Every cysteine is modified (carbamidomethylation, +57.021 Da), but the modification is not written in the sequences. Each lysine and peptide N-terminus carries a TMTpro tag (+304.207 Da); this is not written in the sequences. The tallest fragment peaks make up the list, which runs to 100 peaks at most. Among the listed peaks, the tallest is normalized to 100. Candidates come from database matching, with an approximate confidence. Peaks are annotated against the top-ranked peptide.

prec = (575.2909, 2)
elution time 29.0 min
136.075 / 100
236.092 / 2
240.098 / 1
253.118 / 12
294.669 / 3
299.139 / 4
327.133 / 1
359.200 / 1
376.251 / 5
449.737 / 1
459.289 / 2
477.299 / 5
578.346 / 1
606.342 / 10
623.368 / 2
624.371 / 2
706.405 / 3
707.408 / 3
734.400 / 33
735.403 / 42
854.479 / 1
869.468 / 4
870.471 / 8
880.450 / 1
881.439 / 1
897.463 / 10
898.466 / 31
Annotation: 136.075 is Imm-Y; 253.118 is y2; 299.139 is internal-YY-CO; 327.133 is internal-YY; 376.251 is b1; 459.289 is b2-H2O; 477.299 is b2; 578.346 is a3; 606.342 is b3; 706.405 is a4; 734.400 is b4; 869.468 is a5; 897.463 is b5
Call: ATEQYYA
Confidence in the match: 0.95
Other candidates: -
Mods: only the fixed ones; Calculated mass: 1148.5674 Da; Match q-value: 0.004; From protein: cAMP-dependent protein kinase catalytic subunit beta (Prkacb, P68181); Protein positions: 65-71; Measured neutral mass: 1148.567 Da; Peptide ends: one end was not made by the enzyme; Order taken from the database: Y6-A7

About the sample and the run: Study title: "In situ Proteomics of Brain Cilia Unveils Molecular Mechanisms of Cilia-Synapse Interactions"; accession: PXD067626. Derived from Mus musculus. Conditions of this sample: extract: streptavidin-enriched biotinylated proteins; fraction: fraction 2. The digest was prepared with trypsin. Fragmentation | HCD.